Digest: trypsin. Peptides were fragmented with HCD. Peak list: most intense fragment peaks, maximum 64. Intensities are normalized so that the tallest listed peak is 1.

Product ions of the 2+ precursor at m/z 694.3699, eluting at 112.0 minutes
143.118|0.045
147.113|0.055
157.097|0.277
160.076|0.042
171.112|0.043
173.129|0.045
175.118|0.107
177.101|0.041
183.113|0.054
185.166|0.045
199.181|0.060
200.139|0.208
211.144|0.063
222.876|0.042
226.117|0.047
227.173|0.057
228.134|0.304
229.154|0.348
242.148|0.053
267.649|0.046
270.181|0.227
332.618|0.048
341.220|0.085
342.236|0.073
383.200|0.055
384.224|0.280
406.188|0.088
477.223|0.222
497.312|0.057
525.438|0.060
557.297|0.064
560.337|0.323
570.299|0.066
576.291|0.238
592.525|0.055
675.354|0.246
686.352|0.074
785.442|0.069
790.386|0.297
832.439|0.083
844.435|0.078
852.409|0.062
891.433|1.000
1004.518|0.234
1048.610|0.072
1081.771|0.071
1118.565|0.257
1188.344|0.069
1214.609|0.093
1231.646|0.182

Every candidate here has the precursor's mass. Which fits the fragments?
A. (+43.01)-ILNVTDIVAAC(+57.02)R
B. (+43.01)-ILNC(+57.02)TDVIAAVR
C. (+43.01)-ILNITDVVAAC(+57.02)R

C

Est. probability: 0.99
Identified fragments: 175.12 [y1], 406.19 [y3], 477.22 [y4], 576.29 [y5], 675.35 [y6], 790.39 [y7], 891.43 [y8], 1004.52 [y9], 1118.57 [y10], 1231.65 [y11], 157.10 [b1], 270.18 [b2], 384.22 [b3], 497.31 [b4], 1214.61 [y11-NH3], 143.12 [int. VA-CO], 171.11 [int. VA], 200.14 [int. LN-CO], 228.13 [int. LN], 242.15 [int. VAA], 341.22 [int. LNI]